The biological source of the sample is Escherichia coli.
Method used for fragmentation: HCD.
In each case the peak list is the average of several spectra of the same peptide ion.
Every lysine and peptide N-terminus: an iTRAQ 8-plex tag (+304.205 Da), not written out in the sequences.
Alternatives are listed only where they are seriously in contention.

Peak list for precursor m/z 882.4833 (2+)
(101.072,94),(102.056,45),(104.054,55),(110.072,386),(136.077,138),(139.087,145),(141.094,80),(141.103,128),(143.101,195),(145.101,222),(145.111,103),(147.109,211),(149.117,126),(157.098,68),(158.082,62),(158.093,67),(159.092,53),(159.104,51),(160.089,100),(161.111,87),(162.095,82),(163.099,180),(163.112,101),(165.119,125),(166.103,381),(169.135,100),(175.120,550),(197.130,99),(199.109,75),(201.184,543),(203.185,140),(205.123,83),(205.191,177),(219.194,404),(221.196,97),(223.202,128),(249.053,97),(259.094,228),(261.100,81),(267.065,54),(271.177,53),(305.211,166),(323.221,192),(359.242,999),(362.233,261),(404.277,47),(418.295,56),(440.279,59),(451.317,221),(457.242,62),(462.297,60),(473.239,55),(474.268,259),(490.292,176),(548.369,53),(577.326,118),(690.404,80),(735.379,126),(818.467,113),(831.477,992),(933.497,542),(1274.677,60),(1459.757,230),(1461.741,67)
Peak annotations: 175.120 (y1 +R) | 359.242 (y3 +AL) | 474.268 (y4 +N(+0.98)) | 831.477 (y7 +PFL) | 1274.677 (y11) | 362.233 (b1 +G) | 490.292 (b2 +Q) | 577.326 (b3 +S) | 690.404 (b4 +L) | 818.467 (b5 +Q) | 933.497 (b6 +D) | 158.093 (y1-17) | 271.177 (y2-17) | 457.242 (y4-17) | 1459.757 (b11-17) | 462.297 (a2) | 473.239 (int(DPFL)) | 101.072 (imm Q) | 305.211 (cleaved tag)
Ranked matches:
- GQSLQDPFLN(+0.98)ALR (firm, 99%)
Modifications: deamidation on N10
Bond coverage: 9 of 12
From protein: RNA-binding protein Hfq (hfq, P0A6X3)
Position in protein: 4-16
Taxon: Escherichia coli